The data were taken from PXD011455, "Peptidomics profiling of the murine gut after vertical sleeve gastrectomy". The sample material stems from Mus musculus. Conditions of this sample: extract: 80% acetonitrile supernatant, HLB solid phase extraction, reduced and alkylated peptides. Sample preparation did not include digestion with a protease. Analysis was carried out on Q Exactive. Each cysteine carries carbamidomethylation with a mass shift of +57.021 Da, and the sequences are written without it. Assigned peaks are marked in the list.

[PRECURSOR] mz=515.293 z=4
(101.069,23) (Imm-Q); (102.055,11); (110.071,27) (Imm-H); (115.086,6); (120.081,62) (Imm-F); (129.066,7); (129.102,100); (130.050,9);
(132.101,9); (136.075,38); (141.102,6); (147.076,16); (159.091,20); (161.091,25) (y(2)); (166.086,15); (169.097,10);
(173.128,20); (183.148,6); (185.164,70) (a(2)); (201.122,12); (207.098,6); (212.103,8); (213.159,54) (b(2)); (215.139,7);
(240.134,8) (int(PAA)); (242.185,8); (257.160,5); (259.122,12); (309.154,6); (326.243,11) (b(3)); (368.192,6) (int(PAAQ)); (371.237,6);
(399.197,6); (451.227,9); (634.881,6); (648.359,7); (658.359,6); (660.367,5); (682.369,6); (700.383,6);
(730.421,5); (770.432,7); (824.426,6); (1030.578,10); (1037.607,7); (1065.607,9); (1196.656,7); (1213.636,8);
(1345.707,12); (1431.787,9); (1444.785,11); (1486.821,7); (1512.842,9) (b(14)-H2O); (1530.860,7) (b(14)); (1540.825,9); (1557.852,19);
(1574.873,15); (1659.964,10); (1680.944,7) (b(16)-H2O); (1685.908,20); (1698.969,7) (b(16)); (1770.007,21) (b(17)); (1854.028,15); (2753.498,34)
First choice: IVIVLGHHLGKDFTPAAQAA (confidence 90%)
Chemical formula: C95H152N26O25
Monoisotopic mass: 2057.1422 Da
Intensity explained: 35%
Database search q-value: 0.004
Neutral mass: 2057.143 Da